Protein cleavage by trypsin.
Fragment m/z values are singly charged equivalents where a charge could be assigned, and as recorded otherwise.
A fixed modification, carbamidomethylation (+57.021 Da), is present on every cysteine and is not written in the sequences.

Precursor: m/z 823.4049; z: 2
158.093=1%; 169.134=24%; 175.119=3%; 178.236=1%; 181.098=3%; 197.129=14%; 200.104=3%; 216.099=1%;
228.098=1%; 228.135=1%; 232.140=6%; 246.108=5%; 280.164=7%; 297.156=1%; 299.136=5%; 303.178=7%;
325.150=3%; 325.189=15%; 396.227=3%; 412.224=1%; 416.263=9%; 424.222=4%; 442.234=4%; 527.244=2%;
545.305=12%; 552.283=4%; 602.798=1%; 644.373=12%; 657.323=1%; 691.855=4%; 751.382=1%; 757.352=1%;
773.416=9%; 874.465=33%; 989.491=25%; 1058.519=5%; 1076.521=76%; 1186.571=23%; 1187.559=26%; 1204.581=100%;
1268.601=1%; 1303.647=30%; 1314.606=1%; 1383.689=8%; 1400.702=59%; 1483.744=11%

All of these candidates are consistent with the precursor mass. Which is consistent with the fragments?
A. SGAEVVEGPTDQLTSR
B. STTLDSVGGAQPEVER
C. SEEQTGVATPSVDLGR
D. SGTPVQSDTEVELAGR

The answer is SGTPVQSDTEVELAGR, option D. Matched b and y ion counts: 3 for A, 1 for B, 3 for C and 18 for D.

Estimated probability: 99%
Explained peaks:
158.093,y1-NH3
169.134,internal-PV-CO
175.119,y1
197.129,internal-PV
216.099,internal-QS
228.098,b3-H2O
228.135,internal-VQ
232.140,y2
246.108,b3
303.178,y3
325.150,b4-H2O
325.189,internal-PVQ
416.263,y4
424.222,b5-H2O
442.234,b5
527.244,internal-PVQSD
545.305,y5
552.283,b6-H2O
602.798,y11^2
644.373,y6
657.323,b7
691.855,y13-H2O^2
751.382,y14^2
773.416,y7
874.465,y8
989.491,y9
1058.519,y10-H2O
1076.521,y10
1186.571,y11-H2O
1187.559,y11-NH3
1204.581,y11
1303.647,y12
1383.689,y13-NH3
1400.702,y13
1483.744,y14-H2O